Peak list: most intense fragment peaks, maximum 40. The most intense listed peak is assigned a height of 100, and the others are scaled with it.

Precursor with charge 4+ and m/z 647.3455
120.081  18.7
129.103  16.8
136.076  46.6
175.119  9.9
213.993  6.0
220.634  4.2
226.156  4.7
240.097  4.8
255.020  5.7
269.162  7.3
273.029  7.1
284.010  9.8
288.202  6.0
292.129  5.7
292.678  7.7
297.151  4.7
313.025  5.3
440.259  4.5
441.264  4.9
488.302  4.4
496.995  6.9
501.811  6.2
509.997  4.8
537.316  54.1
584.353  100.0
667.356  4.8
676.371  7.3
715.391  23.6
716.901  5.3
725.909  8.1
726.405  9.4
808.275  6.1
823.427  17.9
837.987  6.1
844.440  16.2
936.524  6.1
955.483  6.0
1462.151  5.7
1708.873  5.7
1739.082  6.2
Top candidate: KPKPNPNLLFSDVYQEMPAQLR selected as M+1
Est. probability: 90%
Alternatives: none in contention
Modifications: none; Elemental formula: C117H185N31O33S; Calculated mass: 2584.3472 Da; Share of listed intensity explained: 58%; Bond coverage: 9 of 21; Protein: 2-oxoisovalerate dehydrogenase subunit alpha, mitochondrial (BCKDHA, P12694); Residues: 400-421; Species: Homo sapiens; Measured neutral mass: 2585.353 Da (M+1 peak)
Assignments:
120.081  18.7 immonium F
129.103  16.8 n/a
136.076  46.6 immonium Y
175.119  9.9 y1
213.993  6.0 n/a
220.634  4.2 n/a
226.156  4.7 b2
240.097  4.8 n/a
255.020  5.7 n/a
269.162  7.3 n/a
273.029  7.1 n/a
284.010  9.8 n/a
288.202  6.0 y2
292.129  5.7 internal YQ
292.678  7.7 y5^2
297.151  4.7 n/a
313.025  5.3 n/a
440.259  4.5 n/a
441.264  4.9 n/a
488.302  4.4 n/a
496.995  6.9 n/a
501.811  6.2 b9^2
509.997  4.8 n/a
537.316  54.1 n/a
584.353  100.0 y5
667.356  4.8 b12-H2O^2
676.371  7.3 b12^2
715.391  23.6 y6
716.901  5.3 b13-H2O^2
725.909  8.1 b13^2
726.405  9.4 b13^2 isotope
808.275  6.1 n/a
823.427  17.9 n/a
837.987  6.1 n/a
844.440  16.2 y7
936.524  6.1 n/a
955.483  6.0 y8-NH3
1462.151  5.7 n/a
1708.873  5.7 n/a
1739.082  6.2 n/a

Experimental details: Biological source: Homo sapiens. Proteins were proteolysed with trypsin. Note that fragmentation was by HCD.